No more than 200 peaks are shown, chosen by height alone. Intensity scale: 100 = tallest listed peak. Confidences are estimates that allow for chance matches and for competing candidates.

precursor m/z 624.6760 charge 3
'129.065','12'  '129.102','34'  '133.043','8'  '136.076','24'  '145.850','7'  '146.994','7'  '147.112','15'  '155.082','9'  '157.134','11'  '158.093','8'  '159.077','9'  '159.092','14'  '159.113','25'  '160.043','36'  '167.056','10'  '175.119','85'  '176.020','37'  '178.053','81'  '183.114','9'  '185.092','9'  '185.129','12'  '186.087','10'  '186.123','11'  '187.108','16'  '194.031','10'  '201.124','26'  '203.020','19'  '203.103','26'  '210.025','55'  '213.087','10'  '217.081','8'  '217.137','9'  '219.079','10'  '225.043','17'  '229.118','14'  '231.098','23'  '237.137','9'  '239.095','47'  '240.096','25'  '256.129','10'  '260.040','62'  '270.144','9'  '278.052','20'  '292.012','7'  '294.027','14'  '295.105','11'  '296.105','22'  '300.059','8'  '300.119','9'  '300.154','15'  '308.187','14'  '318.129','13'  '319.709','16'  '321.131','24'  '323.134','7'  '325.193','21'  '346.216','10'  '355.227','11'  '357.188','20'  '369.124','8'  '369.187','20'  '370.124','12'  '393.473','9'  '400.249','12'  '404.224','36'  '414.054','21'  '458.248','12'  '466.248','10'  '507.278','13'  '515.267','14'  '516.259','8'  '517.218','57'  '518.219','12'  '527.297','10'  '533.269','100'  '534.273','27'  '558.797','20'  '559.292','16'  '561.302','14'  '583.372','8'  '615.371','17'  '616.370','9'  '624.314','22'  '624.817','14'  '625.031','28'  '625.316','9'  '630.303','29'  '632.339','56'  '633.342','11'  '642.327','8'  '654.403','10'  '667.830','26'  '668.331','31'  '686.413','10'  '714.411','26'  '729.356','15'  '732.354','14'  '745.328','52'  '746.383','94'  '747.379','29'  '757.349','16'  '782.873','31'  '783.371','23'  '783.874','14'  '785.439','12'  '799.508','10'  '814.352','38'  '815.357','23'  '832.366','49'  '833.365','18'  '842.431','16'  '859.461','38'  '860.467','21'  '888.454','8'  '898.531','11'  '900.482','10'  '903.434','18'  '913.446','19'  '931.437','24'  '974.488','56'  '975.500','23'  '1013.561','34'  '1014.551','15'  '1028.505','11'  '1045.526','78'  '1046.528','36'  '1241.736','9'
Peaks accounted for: 533.27 is y4, 746.38 is y6, 175.12 is y1, 1045.53 is y9, 632.34 is y5, 974.49 is y8, 859.46 is y7, 1046.53 is y9 isotope, 404.22 is y3, 1013.56 is b9, 534.27 is y4 isotope, 714.41 is b6, 860.47 is y7 isotope, 842.43 is y7-NH3, 729.36 is y6-NH3, 300.15 is int. LAD, 515.27 is y4-H2O, 507.28 is b9++, 785.44 is b14++, 898.53 is b8, 1028.51 is y9-NH3, 633.34 is y5 isotope, 686.41 is a6, 583.37 is b5, 158.09 is y1-NH3
Possible identities:
1. RKLANMLADLNVETQR (99%)
Elemental formula: C78H138N26O25S
Intensity explained: 30%
Cleavages seen: 11 of 15
Neutral mass: 1871.006 Da
Order taken from the database: R1-N5
Likely co-fragmented peptide: RAEC(+57.02)IDSVTESMSVAEDAAAARR, 4+, precursor 624.55. Ions: 357.19 is b3, 517.22 is b4, 615.37 is y6, 630.30 is b5, 745.33 is b6, 832.37 is b7, 931.44 is b8

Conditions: Species listed for the study: Leishmania tarentolae and Trypanosoma cruzi cruzi. Protease for the digest: trypsin. Acquired on Q Exactive with HCD.